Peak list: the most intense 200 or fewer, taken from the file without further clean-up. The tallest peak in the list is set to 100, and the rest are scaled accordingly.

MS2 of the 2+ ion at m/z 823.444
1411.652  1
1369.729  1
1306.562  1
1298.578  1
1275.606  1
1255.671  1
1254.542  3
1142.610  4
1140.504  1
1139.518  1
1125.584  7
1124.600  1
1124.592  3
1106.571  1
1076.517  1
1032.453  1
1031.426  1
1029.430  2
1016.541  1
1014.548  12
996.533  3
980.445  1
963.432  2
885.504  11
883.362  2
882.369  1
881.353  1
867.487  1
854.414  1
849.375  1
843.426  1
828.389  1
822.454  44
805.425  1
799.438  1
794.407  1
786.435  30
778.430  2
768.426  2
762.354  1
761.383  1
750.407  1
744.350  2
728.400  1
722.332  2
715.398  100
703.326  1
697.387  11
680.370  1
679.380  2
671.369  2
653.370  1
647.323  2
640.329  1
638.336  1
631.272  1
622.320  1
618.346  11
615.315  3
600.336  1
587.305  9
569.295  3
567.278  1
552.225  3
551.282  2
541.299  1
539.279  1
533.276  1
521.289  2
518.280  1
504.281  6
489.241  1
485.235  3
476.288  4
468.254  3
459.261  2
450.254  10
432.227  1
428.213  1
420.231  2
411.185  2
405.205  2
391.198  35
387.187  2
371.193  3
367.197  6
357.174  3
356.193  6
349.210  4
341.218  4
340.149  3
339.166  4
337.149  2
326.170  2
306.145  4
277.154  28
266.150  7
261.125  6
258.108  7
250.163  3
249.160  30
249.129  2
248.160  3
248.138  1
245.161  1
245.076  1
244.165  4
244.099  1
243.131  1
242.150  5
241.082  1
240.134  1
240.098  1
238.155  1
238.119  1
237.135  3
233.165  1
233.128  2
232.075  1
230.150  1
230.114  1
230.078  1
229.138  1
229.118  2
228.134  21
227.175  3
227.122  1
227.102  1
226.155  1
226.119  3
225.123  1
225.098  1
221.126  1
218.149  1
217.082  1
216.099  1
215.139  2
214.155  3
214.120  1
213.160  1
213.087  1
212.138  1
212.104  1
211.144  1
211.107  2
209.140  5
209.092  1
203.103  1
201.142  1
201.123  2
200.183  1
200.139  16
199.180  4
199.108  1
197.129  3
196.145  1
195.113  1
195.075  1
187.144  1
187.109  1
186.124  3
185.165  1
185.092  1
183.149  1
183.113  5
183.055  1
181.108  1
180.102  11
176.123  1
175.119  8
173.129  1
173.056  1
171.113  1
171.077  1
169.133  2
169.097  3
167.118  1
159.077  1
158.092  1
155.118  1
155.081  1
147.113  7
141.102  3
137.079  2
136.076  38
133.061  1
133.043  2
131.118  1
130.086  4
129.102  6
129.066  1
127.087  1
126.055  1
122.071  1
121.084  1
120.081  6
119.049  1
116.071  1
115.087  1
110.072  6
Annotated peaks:
147.113 y1
248.160 y2
349.210 y3
450.254 y4
521.289 y5
618.346 y6
715.398 y7
786.435 y8
885.504 y9
1014.548 y10
1142.610 y11
1369.729 y13
277.154 b2
391.198 b3
504.281 b4
761.383 b6
1125.584 b10
129.102 y1-18
130.086 y1-17
230.150 y2-18
600.336 y6-18
697.387 y7-18
768.426 y8-18
867.487 y9-18
996.533 y10-18
1124.592 y11-18
615.315 b5-17
744.350 b6-17
843.426 b7-17
249.160 a2
476.288 a4
141.102 int(AP-28)
167.118 int(PP-28)
169.097 int(AP)
171.113 int(VA)
185.092 int(TT-18)
195.113 int(PP)
200.139 int(LN-28)
201.123 int(EV-28)
203.103 int(TT)
211.107 int(EV-18)
214.155 int(LQ-28)
228.134 int(LN)
229.118 int(EV)
230.114 int(QE-28)
240.098 int(QE-18)
242.150 int(LQ)
258.108 int(QE)
266.150 int(APP)
339.166 int(QEV-18)
341.218 int(LNL)
356.193 int(NLQ)
357.174 int(QEV)
367.197 int(PPAT)
371.193 int(LQE)
428.213 int(QEVA)
485.235 int(NLQE)
569.295 int(PPATTT)
136.076 imm. Y
137.079 imm. Y 13C
201.142 int(LN-28) 13C
229.138 int(LN) 13C
250.163 a2 13C
Call: YLNLQEVAPPATTTK, near certain, 99%
PTMs: none | Monoisotopic mass: 1644.8723 Da | Protein match: RING-type E3 ubiquitin-protein ligase PPIL2 (LOC118267012, A0A2H1WWG3) | Position in protein: 480-494 | Species: Spodoptera frugiperda | Order taken from the database: Y1-L2

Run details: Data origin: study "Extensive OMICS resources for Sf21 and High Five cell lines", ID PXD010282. Species listed for the study: Spodoptera frugiperda and Trichoplusia ni. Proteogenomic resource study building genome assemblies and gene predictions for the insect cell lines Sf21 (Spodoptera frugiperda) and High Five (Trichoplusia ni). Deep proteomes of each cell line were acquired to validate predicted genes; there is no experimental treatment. Sample conditions: strain: Sf21; material: cells; extract: tryptic peptides, high pH reversed-phase prefractionated; method: MaxQuant Andromeda peak list, HCD FTMS. The digesting enzyme was trypsin. The peak lists were processed by MaxQuant, which moves fragments of known charge to their 1+ m/z.